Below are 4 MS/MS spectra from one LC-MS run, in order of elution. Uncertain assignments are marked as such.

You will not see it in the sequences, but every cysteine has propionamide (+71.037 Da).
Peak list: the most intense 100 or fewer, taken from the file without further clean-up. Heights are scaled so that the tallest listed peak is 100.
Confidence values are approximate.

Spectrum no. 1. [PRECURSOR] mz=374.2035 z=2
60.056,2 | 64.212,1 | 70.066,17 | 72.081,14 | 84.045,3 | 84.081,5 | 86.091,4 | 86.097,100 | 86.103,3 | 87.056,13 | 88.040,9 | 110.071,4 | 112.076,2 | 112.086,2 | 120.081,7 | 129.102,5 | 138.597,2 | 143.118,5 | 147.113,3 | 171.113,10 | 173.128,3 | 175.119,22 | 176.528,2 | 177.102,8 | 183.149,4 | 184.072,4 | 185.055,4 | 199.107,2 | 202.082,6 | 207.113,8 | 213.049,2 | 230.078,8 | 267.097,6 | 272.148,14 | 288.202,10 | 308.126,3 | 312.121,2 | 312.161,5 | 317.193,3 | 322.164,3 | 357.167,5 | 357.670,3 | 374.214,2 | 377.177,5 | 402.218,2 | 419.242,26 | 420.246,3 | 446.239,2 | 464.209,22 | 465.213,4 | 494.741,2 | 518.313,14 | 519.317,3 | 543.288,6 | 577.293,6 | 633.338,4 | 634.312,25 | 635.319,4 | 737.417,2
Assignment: LGLSSDR
ID confidence: 80%
Measured neutral mass: 746.392 Da
Peak assignments:
- 175.119: y1+
- 377.177: y3+
- 464.209: y4+
- 577.293: y5+
- 634.312: y6+
- 171.113: b2+
- 143.118: a2+
- 86.097: immonium L/I
- 88.040: immonium D
- 112.086: immonium R-NH3
- 465.213: y4+ M+1
- 635.319: y6+ M+1

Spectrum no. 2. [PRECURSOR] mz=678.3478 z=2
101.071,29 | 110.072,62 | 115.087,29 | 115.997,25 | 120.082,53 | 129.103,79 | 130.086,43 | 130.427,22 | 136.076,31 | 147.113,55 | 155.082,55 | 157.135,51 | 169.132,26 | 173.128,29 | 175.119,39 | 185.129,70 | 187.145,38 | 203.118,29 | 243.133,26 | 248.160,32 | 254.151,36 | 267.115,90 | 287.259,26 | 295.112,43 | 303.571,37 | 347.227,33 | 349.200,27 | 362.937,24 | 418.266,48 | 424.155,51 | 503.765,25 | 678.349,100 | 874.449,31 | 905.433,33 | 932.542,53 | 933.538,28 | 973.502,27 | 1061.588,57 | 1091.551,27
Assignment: M(+15.99)FESENKILTK
ID confidence: 80%
Measured neutral mass: 1354.681 Da
Peak assignments:
- 147.113: y1+
- 248.160: y2+
- 932.542: y8+
- 1061.588: y9+
- 295.112: b2+
- 424.155: b3+
- 129.103: y1-H2O+
- 130.086: y1-NH3+
- 267.115: a2+
- 678.349: prec++
- 120.082: immonium F
- 933.538: y8+ M+1

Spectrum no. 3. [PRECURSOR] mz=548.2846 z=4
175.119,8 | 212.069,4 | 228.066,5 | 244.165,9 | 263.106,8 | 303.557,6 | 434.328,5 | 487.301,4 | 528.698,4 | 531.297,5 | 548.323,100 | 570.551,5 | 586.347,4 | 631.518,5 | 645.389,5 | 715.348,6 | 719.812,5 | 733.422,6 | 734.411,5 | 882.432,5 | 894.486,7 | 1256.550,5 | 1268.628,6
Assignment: unknown
Measured neutral mass: 2189.109 Da

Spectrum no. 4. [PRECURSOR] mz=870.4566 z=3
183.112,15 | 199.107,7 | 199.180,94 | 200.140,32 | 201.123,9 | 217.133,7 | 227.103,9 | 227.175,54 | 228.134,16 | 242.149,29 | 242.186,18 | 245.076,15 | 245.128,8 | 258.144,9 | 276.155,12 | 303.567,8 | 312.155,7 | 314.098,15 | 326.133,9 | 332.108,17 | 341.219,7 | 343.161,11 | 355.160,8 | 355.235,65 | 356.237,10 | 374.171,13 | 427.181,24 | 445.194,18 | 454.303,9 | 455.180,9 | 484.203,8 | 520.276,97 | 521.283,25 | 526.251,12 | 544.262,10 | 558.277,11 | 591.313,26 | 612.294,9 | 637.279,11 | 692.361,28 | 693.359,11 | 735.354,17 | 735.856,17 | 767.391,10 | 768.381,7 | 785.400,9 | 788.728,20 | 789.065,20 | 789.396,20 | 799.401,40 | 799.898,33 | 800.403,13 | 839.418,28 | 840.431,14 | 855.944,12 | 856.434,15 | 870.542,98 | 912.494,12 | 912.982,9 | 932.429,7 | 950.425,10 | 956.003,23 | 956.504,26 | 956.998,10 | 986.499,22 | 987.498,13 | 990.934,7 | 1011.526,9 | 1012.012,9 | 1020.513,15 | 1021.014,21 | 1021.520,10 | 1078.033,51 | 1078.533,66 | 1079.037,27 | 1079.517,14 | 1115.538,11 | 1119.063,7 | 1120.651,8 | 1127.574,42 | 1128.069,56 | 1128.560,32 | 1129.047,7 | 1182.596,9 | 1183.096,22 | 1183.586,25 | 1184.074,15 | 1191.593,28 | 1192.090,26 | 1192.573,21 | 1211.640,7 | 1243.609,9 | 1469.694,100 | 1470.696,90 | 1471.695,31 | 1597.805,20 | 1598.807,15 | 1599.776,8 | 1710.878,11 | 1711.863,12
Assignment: no reliable match
Measured neutral mass: 2608.348 Da

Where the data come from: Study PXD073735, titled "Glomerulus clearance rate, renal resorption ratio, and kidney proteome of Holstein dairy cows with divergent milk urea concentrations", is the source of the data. Organism: Bos taurus. The study asks why Holstein dairy cows with high milk urea concentrations have lower renal clearance of urea, uric acid and creatinine. It compares renal clearance and the kidney cortex and medulla proteome of 9 high-milk-urea cows with 9 low-milk-urea cows kept on the same diet. The protease here was trypsin. Acquisition instrument: Q Exactive HF.